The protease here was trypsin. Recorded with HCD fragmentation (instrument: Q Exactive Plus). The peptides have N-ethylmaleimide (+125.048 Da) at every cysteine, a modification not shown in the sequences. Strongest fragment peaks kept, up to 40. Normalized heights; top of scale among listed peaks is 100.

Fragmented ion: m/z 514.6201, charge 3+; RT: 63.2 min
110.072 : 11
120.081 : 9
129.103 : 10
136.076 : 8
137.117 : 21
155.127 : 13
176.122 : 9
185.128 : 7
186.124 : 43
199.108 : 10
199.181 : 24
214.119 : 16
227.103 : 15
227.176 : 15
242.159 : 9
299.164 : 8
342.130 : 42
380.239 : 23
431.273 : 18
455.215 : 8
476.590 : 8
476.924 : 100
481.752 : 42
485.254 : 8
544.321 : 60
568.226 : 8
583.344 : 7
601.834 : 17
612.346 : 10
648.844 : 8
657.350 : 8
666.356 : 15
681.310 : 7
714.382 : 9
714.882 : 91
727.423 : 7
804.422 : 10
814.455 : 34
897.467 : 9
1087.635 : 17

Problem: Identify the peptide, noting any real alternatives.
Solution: IPEDPELK[+8.0142]QELSK[+8.0142]
Posterior probability: 0.99

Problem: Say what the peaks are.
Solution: 155.127 y1 +K[+8.0142] | 242.159 y2 +S | 612.346 y5 +QEL | 431.273 y7^2 +LK[+8.0142] | 1087.635 y9 +PE | 544.321 y9^2 | 601.834 y10^2 +D | 666.356 y11^2 +E | 714.882 y12^2 +P | 476.924 y12^3 | 455.215 b4 | 681.310 b6 +PE | 137.117 y1-H2O | 657.350 y11-H2O^2 | 342.130 int. PED | 568.226 int. PEDPE